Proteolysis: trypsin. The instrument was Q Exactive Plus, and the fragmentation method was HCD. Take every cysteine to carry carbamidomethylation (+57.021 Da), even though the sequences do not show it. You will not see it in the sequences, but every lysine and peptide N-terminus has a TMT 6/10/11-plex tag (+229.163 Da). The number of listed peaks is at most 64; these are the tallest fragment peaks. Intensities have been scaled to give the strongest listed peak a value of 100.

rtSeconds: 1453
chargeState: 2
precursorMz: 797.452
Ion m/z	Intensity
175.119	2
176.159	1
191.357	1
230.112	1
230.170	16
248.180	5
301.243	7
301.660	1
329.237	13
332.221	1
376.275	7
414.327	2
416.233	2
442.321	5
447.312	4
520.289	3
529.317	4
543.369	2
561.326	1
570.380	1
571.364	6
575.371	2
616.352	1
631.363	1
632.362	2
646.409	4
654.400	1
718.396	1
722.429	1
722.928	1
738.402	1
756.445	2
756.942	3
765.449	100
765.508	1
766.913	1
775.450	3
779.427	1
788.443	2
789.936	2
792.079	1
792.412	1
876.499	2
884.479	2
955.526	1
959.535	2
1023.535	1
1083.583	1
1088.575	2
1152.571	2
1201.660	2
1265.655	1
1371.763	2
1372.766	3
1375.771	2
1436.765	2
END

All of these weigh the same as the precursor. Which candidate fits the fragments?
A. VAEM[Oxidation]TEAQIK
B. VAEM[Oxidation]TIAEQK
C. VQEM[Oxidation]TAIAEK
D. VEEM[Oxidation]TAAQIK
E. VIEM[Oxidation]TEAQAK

E, i.e. VIEM[Oxidation]TEAQAK. The b and y ion matches total 4 for A, 4 for B, 3 for C, 3 for D and 13 for E.

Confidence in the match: confident, 99%
Peaks accounted for: 765.449 (precursor-CH4SO^2+); 230.170 (whole tag); 329.237 (b_1); 301.243 (a_1); 376.275 (y_1); 571.364 (b_3); 442.321 (b_2); 447.312 (y_2); 646.409 (y_4); 775.450 (y_5); 575.371 (y_3); 876.499 (y_6); 414.327 (a_2); 1201.660 (y_9-CH4SO); 788.443 (precursor-H2O^2+); 959.535 (y_7-CH4SO); 543.369 (a_3); 1088.575 (y_8-CH4SO); 1152.571 (y_8); 654.400 (b_4-CH4SO); 1265.655 (y_9); 955.526 (b_7-CH4SO); 1083.583 (b_8-CH4SO); 1023.535 (y_7); 718.396 (b_4)